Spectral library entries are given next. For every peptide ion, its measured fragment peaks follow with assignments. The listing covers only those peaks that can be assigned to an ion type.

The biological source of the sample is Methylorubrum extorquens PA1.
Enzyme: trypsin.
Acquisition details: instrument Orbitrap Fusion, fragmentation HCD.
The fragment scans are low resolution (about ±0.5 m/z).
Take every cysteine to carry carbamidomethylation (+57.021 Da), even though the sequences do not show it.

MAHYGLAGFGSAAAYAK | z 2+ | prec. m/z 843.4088
110.21	27	imm H
129.20	18	y1-H2O
136.15	14	imm Y
147.22	19	y1
218.10	22	y2
322.05	19	b3-H2O
340.16	100	b3
381.15	18	y3
452.25	11	y4
475.19	15	a4
503.22	30	b4
504.19	8	b4 M+1
506.39	9	y5-NH3
542.38	10	b5-H2O
560.24	18	b5
673.38	30	b6
681.38	9	y7
738.57	17	y8
742.65	77	y15²⁺
801.50	10	b8
924.66	8	y10-H2O
942.58	32	y10
943.55	24	y10 M+1
948.60	12	b9
1013.61	39	y11
1014.53	13	y11 M+1
1126.72	8	y12
1183.63	36	y13
1346.76	20	y14
Probability correct: 0.99

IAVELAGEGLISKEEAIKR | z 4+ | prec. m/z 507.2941
157.12	28	a2 or y1-H2O
175.15	16	y1
185.12	41	b2
244.11	8	y4²⁺
284.13	8	b3
303.19	6	y2
413.25	7	b4
458.43	8	y12³⁺
487.35	4	y4
537.28	21	y9²⁺
594.10	11	y10²⁺
616.25	7	y5
622.38	22	y11²⁺
686.91	13	y12²⁺
715.61	100	y13²⁺
745.34	15	y6
746.35	4	y6 M+1
751.12	82	y14²⁺
807.42	33	y15²⁺
872.36	39	y16²⁺
960.66	21	y8
961.58	4	y8 M+1
1073.70	8	y9
Probability correct: 0.99

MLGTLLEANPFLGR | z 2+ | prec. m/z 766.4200
175.27	13	y1
217.15	72	a2
232.16	41	y2
245.11	35	b2
302.19	16	b3
345.27	9	y3
375.15	16	a4
385.22	47	b4-H2O
403.05	28	b4
498.17	32	b5-H2O
516.25	20	b5
589.35	70	y5
703.50	60	y6
757.60	30	parent-H2O²⁺
758.45	74	b7
774.53	77	y7
775.53	36	y7 M+1
903.62	100	y8
1016.57	99	y9
1017.61	81	y9 M+1
1129.77	22	y10
1130.70	19	y10 M+1
1287.91	31	y12
1288.78	27	y12 M+1
Probability correct: 0.99